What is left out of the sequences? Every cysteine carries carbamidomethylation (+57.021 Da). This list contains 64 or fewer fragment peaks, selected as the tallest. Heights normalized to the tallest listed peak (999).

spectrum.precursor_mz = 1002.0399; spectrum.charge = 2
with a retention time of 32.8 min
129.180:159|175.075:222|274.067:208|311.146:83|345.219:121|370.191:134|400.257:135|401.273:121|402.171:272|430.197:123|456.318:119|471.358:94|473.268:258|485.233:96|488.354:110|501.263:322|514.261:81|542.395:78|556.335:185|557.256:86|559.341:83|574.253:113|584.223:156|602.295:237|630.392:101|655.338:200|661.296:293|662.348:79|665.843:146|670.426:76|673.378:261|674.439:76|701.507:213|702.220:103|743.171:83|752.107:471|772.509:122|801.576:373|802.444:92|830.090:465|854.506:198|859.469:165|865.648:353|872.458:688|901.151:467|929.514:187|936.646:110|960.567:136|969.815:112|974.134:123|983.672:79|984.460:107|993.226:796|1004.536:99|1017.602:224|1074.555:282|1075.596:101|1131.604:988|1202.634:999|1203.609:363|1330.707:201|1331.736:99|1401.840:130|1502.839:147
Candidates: {"MAAAGVTAKAGGGTSAAAASLIR": "about even, 60%"}
Neutral mass: 2002.065 Da
Labelled peaks:
602.295: b7
630.392: y6
872.458: b10
1131.604: y13
1202.634: y14
1502.839: y17

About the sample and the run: Tandem mass spectra were obtained by HCD. Sample: chemically synthesised peptides.